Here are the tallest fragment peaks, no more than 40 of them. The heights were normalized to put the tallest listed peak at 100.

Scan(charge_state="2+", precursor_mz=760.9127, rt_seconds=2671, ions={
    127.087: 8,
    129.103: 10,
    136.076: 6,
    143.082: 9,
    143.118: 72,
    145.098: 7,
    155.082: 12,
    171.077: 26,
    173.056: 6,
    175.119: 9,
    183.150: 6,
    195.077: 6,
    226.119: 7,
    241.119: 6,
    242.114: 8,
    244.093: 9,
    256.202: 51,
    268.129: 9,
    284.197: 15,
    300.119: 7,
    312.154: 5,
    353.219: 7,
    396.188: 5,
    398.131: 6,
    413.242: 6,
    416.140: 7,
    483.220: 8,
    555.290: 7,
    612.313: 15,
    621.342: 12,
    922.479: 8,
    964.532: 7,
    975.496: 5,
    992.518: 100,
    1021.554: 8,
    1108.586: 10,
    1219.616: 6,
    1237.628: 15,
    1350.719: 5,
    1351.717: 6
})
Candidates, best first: {"(+57.02)-ILESGPFVSC(+57.02)VKK": "likely, 80%"}
Annotated peaks: y5 (621.342), y8 (964.532), y9 (1021.554), y10 (1108.586), y11 (1237.628), y12 (1350.719), b2 (284.197), b3 (413.242), y1-H2O (129.103), y11-H2O (1219.616), a1 (143.118), a2 (256.202), internal SGP (242.114), y12+i (1351.717)

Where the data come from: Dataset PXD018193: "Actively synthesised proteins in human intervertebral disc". This one is from Homo sapiens. Experimental condition: material: nucleus pulposus; clinical group: adolescent idiopathic scoliosis (young, non-degenerated); treatment: ex vivo explant culture with heavy arginine and lysine in hypoxia (1% oxygen); time: 7 days; medium: arginine- and lysine-free alpha-MEM with 10% dialysed FBS, Arg6 and Lys4. The digestion used trypsin. MS/MS on Orbitrap Fusion Lumos, fragmentation by HCD.